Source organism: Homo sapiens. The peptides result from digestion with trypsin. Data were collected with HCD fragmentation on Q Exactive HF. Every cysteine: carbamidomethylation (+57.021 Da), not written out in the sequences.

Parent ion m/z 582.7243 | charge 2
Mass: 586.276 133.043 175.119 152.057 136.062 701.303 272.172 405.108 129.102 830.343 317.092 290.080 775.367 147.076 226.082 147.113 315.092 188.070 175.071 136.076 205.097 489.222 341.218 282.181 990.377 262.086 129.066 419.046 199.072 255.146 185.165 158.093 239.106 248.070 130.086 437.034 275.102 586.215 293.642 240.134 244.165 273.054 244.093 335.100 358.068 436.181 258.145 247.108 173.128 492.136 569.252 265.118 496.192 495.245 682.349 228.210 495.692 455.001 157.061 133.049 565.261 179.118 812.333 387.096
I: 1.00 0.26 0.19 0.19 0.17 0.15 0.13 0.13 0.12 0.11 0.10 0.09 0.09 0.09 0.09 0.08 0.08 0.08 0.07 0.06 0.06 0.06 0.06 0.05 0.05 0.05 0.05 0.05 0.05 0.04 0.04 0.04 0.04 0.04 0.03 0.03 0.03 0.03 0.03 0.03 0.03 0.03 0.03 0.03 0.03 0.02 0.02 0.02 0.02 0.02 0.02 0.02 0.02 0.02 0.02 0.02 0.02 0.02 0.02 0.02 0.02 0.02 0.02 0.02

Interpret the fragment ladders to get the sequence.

The precursor is at m/z 582.7243, its charge is 2+, and its neutral mass is 1163.434 Da.

From the C-terminus, the y series, with water plus one proton (19.018) as its origin:
y1 175.119: +156.101 = R
y2 272.172: +97.053 = P
y4 489.222: +217.050 = a gap consistent with C(+57.02) + G
y5 586.276: +97.054 = P
y6 701.303: +115.027 = D
y7 830.343: +129.040 = E
y8 990.377: +160.034 = C(+57.02)
How far from the last y ion to MH+? 174.06 = perhaps S + S

b fragments, read from the N-terminus, starting with one proton (1.007):
b2 175.071: +174.064 = perhaps S + S
b3 335.100: +160.029 = C(+57.02)

Partial sequence: [174.064]CEDP[217.050]PR.

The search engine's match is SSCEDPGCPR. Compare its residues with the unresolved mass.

Gap 174.064 -> SS (174.064)
Gap 217.050 -> GC[+57.0215] (217.052)
Whole peptide: calculated 1163.434 Da, measured 1163.434.

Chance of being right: 0.99
Identified fragments: y1 (175.119), y2 (272.172), y4 (489.222), y5 (586.276), y5^2+ (293.642), y6 (701.303), y7 (830.343), y8 (990.377), y8^2+ (495.692), b2 (175.071), b3 (335.100), y1-NH3 (158.093), y2-NH3 (255.146), y5-NH3 (569.252), y7-H2O (812.333), b2-H2O (157.061), b3-H2O (317.092), a2 (147.076), int SC (248.070), int CE-CO (262.086), int CE (290.080), int CED-H2O (387.096), int CED (405.108), int SCED (492.136), immonium C(cam) (133.043), y8^2+ iso1 (496.192)